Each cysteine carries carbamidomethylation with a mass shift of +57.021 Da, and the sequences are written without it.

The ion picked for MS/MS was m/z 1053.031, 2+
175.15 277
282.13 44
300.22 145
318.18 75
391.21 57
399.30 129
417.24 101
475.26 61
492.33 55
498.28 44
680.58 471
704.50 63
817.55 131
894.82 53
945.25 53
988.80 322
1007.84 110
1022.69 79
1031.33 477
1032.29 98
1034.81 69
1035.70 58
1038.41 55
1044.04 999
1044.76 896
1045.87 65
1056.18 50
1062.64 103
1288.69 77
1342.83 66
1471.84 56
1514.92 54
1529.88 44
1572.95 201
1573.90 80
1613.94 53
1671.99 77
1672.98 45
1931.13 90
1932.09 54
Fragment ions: 175.15 [y1] | 300.22 [b3-H2O] | 318.18 [b3] | 391.21 [y3] | 399.30 [b4-H2O] | 417.24 [b4] | 475.26 [y4-NH3] | 492.33 [y4] | 498.28 [b5-H2O] | 680.58 [y11++] | 704.50 [y6] | 817.55 [y7] | 894.82 [y15++] | 945.25 [y16++] | 988.80 [y17++] | 1044.04 [precursor-H2O++] | 1062.64 [b9] | 1288.69 [b11] | 1342.83 [y11-NH3] | 1471.84 [y12-NH3] | 1514.92 [b13] | 1572.95 [y13-NH3] | 1573.90 [y13-NH3 isotope] | 1613.94 [b14] | 1671.99 [y14-NH3] | 1672.98 [y14-NH3 isotope] | 1931.13 [b17] | 1932.09 [b17 isotope]
Peptide call: ESTVVTECRPEILVTSER
Confidence: 99%
Modifications: only the fixed ones | Calculated monoisotopic mass: 2104.0470 Da | Matched intensity: 66% | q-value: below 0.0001 | Protein: Uncharacterized protein (TGME49_244470, S8GFE9) | Protein's organism: Toxoplasma gondii

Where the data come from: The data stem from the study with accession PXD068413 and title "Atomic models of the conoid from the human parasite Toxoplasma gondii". The sample was prepared from Toxoplasma gondii. Enzyme: trypsin. Source instrument: Orbitrap Eclipse. Fragment masses are of low resolution, good to about 0.5 m/z.